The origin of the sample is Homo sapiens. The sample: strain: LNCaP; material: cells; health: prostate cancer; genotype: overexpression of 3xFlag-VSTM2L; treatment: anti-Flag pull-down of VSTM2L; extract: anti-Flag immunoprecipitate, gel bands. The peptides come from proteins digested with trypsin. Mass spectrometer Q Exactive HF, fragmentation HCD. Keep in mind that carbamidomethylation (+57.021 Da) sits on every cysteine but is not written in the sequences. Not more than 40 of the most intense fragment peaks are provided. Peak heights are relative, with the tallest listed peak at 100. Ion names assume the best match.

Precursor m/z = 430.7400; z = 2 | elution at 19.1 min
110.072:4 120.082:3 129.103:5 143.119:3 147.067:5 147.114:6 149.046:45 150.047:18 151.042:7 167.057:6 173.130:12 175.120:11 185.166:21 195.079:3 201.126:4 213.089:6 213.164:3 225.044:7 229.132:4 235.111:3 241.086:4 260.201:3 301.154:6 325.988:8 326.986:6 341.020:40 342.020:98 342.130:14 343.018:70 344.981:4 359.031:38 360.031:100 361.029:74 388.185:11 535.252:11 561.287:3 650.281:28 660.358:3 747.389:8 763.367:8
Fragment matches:
y1-H2O 129.10
y1 147.11
a2 173.13
b2 201.13
y5 561.29
y6 660.36
y7 747.39
Peptide candidates: {"LSVEDAVK": "90%"}
Precursor error: +0.4 ppm
Intensity explained: 6%
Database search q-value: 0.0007
Source protein: Epiplakin (EPPK1, P58107)
Residues: 1298-1305
Protein's organism: Homo sapiens
Observed mass: 859.465 Da
Stretches of unproven order: E4-V7